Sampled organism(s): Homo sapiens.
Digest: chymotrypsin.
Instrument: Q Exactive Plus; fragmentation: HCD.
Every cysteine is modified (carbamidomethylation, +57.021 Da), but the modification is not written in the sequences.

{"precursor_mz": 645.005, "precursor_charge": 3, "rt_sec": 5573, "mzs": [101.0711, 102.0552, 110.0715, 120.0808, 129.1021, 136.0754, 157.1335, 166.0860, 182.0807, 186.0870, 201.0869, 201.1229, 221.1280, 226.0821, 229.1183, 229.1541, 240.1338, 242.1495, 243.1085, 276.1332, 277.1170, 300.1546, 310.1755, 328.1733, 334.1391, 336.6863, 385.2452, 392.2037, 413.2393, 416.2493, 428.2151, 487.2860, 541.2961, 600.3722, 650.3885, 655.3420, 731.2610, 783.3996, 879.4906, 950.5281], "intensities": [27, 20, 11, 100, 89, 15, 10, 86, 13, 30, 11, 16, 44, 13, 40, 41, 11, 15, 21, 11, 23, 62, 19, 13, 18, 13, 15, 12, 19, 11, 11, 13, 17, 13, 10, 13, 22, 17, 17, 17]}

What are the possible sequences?
LDALQNQAEASSKIIGQF 0.99

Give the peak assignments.
166.0860 [y1 +F], 879.4906 [y8], 950.5281 [y9 +A], 229.1183 [b2 +LD], 300.1546 [b3 +A], 413.2393 [b4 +L], 541.2961 [b5 +Q], 655.3420 [b6 +N], 783.3996 [b7 +Q], 276.1332 [y2-H2O], 277.1170 [y2-NH3], 334.1391 [y3-NH3], 201.1229 [a2], 385.2452 [a4], 186.0870 [internal GQ], 201.0869 [internal AE], 242.1495 [internal LQ], 243.1085 [internal QN], 416.2493 [internal SSKI], 428.2151 [internal DALQ], 101.0711 [imm. Q], 102.0552 [imm. E], 120.0808 [imm. F]

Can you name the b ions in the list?
b2, b3, b4, b5, b6 and b7.

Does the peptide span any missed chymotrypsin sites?
2, on the C-terminal side of L1 and L4.